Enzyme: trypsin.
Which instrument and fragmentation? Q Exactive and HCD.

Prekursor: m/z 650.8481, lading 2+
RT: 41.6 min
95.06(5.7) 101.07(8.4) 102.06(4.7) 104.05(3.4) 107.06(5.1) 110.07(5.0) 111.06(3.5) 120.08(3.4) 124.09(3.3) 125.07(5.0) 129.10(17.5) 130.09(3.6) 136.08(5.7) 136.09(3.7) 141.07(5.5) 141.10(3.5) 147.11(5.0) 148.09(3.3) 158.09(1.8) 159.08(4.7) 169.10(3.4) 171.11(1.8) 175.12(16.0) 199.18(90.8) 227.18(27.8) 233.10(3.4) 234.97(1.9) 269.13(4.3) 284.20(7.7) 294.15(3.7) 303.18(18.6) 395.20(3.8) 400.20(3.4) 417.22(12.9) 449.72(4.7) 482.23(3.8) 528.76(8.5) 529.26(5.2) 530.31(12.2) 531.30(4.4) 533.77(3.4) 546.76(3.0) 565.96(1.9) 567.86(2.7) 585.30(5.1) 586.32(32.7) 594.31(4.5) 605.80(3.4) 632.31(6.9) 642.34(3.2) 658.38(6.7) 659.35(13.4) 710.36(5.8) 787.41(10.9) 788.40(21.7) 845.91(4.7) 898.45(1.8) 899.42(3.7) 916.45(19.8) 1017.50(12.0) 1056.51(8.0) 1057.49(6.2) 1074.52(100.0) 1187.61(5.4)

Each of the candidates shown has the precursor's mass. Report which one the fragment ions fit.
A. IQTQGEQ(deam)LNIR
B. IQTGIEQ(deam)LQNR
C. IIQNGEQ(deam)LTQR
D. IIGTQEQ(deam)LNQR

Candidate D.

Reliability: 0.98
Interpreted peaks: 101.07: immonium Q, 102.06: immonium E, 141.07: internal GT-H2O, 158.09: y1-NH3, 159.08: internal GT, 171.11: internal IG, 175.12: y1, 199.18: a2, 227.18: b2, 284.20: b3, 303.18: y2, 400.20: y3-NH3, 417.22: y3, 449.72: y7-H2O^2, 528.76: y9-H2O^2, 529.26: y9-NH3^2, 530.31: y4, 585.30: y10-H2O^2, 594.31: y10^2, 642.34: b6, 659.35: y5, 788.40: y6, 898.45: y7-H2O, 899.42: y7-NH3, 916.45: y7, 1017.50: y8, 1056.51: y9-H2O, 1057.49: y9-NH3, 1074.52: y9, 1187.61: y10